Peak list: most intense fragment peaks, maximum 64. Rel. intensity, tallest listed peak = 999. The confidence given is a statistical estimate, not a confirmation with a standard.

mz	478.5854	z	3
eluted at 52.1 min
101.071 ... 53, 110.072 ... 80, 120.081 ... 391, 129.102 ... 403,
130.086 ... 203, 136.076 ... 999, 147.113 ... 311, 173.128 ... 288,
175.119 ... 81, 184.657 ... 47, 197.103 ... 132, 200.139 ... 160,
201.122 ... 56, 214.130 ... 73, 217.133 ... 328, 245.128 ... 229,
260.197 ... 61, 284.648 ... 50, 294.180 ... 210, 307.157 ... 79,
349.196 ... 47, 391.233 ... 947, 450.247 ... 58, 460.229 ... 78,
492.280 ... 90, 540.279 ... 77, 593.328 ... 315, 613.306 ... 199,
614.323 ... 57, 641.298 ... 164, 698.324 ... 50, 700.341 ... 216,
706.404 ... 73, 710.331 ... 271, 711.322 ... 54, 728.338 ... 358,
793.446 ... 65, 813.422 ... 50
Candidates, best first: {"GRYTYSITTPFK": "almost certain"}
Monoisotopic mass: 1432.7351 Da
Precursor mass error: -0.5 ppm
Share of listed intensity explained: 87%
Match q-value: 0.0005
Organism: Dreissena polymorpha
Residues whose order the peaks leave open: G1-R2, Y3-Y5
Peaks accounted for:
* 120.081 = immonium F
* 129.102 = y1-H2O+
* 130.086 = y1-NH3+
* 136.076 = immonium Y
* 147.113 = y1+
* 173.128 = internal SI-CO
* 197.103 = b2-NH3+
* 201.122 = internal SI
* 214.130 = b2+
* 217.133 = internal PF-CO
* 245.128 = internal PF
* 294.180 = y2+
* 349.196 = a3+
* 391.233 = y3+
* 460.229 = b4-H2O+
* 492.280 = y4+
* 593.328 = y5+
* 613.306 = a5+
* 641.298 = b5+
* 700.341 = a6+
* 706.404 = y6+
* 710.331 = b6-H2O+
* 728.338 = b6+
* 793.446 = y7+

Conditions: The biological material was derived from Dreissena polymorpha. Proteins were subjected to digestion with trypsin. Mass spectrometer used: Q Exactive HF.